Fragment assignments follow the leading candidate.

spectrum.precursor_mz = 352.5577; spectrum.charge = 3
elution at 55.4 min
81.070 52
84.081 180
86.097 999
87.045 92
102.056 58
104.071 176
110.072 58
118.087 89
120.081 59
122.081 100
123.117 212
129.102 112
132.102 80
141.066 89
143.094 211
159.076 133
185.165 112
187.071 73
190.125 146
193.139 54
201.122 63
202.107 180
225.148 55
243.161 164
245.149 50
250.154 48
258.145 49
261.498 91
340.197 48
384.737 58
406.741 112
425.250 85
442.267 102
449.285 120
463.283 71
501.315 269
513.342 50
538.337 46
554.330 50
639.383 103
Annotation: {"118.087": "y1 +V", "501.315": "y5", "258.145": "b2 +KE", "442.267": "b4 +AL", "384.737": "b7^2 +LGR", "84.081": "immonium K-NH3", "86.097": "immonium L/I", "102.056": "immonium E"}
Likeliest peptide: KEALLGRVAV, probability 90%; or KEAIIRINV, probability 10%
PTMs: none | Calculated monoisotopic mass: 1054.6499 Da | Explained intensity: 37% | Cleavages seen: 5 of 9 | Organism: Homo sapiens

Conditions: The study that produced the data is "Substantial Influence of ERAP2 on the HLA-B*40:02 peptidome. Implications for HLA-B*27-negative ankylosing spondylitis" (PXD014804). Species: Homo sapiens. Recorded for this sample: strain: HMy2.C1R transfected with HLA-B*40:02; material: B lymphoblastoid cells; extract: HLA class I-bound peptides (W6/32 immunoaffinity, acid elution). These are peptides measured without any protease digest. The peptide ions were fragmented by HCD; the mass spectrometer was Q Exactive.